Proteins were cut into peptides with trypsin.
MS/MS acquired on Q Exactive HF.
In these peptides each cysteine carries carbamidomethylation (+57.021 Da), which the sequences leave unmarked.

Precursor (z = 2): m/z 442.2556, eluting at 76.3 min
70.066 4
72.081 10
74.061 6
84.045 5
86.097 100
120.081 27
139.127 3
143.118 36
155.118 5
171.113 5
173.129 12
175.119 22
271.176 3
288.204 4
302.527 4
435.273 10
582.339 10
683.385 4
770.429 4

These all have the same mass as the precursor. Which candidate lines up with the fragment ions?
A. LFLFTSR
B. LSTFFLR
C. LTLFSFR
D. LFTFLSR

B, LSTFFLR.

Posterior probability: 0.99
Peak annotations:
ion	m/z
immonium T	74.061
immonium L/I	86.097
immonium F	120.081
a2	173.129
y1	175.119
y2-NH3	271.176
y2	288.204
y3	435.273
y4	582.339
y5	683.385
y6	770.429